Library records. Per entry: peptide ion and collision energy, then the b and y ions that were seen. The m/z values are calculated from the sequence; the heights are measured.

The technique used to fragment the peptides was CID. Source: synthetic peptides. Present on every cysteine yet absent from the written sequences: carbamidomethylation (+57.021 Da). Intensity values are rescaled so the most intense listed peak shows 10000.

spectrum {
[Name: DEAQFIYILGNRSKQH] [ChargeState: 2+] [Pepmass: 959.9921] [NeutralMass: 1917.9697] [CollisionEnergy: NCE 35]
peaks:
882.457 (10000) <b15(2+)>
826.428 (8398) <y7>
1215.659 (7798) <y10>
939.512 (5498) <y8>
902.479 (4900) <y15(2+)>
1052.596 (3999) <y9>
1635.849 (3401) <b14>
837.957 (3201) <y14(2+)>
1328.743 (2300) <y11>
769.406 (1700) <y6>
1763.907 (1700) <b15>
591.241 (1600) <b5>
867.388 (1500) <b7>
802.439 (1400) <y13(2+)>
738.410 (1200) <y12(2+)>
980.472 (1200) <b8>
1475.812 (1200) <y12>
1420.722 (1100) <b12>
704.325 (1000) <b6>
1093.556 (800) <b9>
655.363 (700) <y5>
1507.754 (500) <b13>
316.114 (400) <b3>
444.173 (400) <b4>
499.262 (400) <y4>
664.875 (400) <y11(2+)>
818.428 (400) <b14(2+)>
608.333 (300) <y10(2+)>
412.230 (200) <y3>
754.381 (200) <b13(2+)>
1150.578 (200) <b10>
284.135 (100) <y2>
1603.870 (100) <y13>
}

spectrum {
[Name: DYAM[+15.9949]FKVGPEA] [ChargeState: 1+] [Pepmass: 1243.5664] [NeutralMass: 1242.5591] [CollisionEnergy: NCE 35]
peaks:
871.402 (10000) <b7>
1128.539 (5898) <y10>
928.423 (3601) <b8>
644.238 (2700) <b5>
1154.519 (2600) <b10>
600.335 (1400) <y6>
497.170 (1300) <b4>
772.333 (1300) <b6>
747.404 (1200) <y7>
965.476 (700) <y9>
894.439 (600) <y8>
472.240 (100) <y5>
}

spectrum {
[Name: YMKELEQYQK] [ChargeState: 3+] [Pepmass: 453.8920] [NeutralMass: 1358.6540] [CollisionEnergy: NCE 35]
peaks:
533.282 (10000) <y8(2+)>
598.803 (6099) <y9(2+)>
566.293 (2300) <y4>
438.235 (1899) <y3>
219.621 (1700) <y3(2+)>
397.691 (1500) <b6(2+)>
295.111 (800) <b2>
275.171 (500) <y2>
607.282 (500) <b9(2+)>
423.206 (400) <b3>
665.333 (400) <b5>
695.336 (400) <y5>
794.375 (400) <b6>
147.113 (300) <y1>
283.650 (300) <y4(2+)>
333.170 (300) <b5(2+)>
461.721 (300) <b7(2+)>
552.249 (300) <b4>
404.714 (200) <y6(2+)>
937.463 (200) <y7>
348.172 (100) <y5(2+)>
543.252 (100) <b8(2+)>
922.434 (100) <b7>
}

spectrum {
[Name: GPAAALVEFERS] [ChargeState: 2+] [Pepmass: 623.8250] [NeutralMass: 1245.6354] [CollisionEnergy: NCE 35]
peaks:
571.304 (10000) <b11(2+)>
766.373 (3601) <y6>
667.305 (3101) <y5>
879.457 (2700) <y7>
481.277 (2400) <b6>
580.345 (2100) <b7>
538.262 (1600) <y4>
368.193 (1500) <b5>
595.314 (1500) <y11(2+)>
709.388 (1100) <b8>
950.494 (1100) <y8>
985.499 (700) <b10>
391.194 (500) <y3>
856.456 (500) <b9>
262.151 (400) <y2>
297.156 (400) <b4>
1021.531 (100) <y9>
}

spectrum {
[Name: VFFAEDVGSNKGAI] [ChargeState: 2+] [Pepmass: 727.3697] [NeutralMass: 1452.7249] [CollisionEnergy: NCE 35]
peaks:
661.822 (10000) <b13(2+)>
709.319 (7100) <b6>
646.352 (3701) <y7>
626.304 (2400) <b12(2+)>
604.301 (2300) <y12(2+)>
808.388 (2200) <b7>
594.292 (1400) <b5>
589.330 (1200) <y6>
597.793 (1200) <b11(2+)>
1194.579 (1200) <b11>
860.447 (1100) <y9>
677.836 (1000) <y13(2+)>
745.420 (900) <y8>
865.409 (900) <b8>
1207.595 (900) <y12>
1322.638 (900) <b13>
989.490 (800) <y10>
1060.527 (800) <y11>
1251.600 (700) <b12>
502.298 (500) <y5>
952.441 (500) <b9>
394.213 (400) <b3>
495.249 (400) <y10(2+)>
260.160 (300) <y3>
465.250 (300) <b4>
247.144 (200) <b2>
388.255 (200) <y4>
1066.484 (200) <b10>
373.214 (100) <y8(2+)>
}

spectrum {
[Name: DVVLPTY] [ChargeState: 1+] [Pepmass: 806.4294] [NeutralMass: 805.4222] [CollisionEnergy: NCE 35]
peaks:
380.182 (10000) <y3>
493.266 (1600) <y4>
427.255 (1100) <b4>
625.356 (900) <b6>
314.171 (800) <b3>
283.129 (400) <y2>
592.334 (400) <y5>
524.308 (300) <b5>
}